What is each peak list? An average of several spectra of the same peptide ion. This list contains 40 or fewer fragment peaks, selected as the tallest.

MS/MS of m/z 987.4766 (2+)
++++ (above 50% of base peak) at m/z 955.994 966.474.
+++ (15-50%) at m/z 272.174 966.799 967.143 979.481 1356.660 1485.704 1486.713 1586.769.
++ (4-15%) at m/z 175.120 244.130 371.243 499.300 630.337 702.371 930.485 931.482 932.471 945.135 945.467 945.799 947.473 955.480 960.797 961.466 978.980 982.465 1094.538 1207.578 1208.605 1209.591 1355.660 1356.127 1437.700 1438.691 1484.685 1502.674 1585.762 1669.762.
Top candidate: KLM[Oxidation]TEFNYN[Deamidated]SVMQVPR (prob. 98%)
Modifications: oxidation on M3 and deamidation on N9 | Elemental formula: C86H136N22O27S2 | Calculated mass: 1972.9387 Da | Backbone bonds with an ion: 11 of 15 | Taxon: Escherichia coli
Assigned peaks:
175.120	y1
272.174	y2
371.243	y3
499.300	y4
630.337	y5
931.482	y8
932.471	y8 iso1
955.480	parent-CH4SO++
978.980	parent-NH3++
979.481	parent-NH3++ iso1
1094.538	y9
1208.605	y10
1209.591	y10 iso1
1355.660	y11
1484.685	y12
1585.762	y13

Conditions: The analysed material came from Escherichia coli. MS/MS fragmentation: HCD.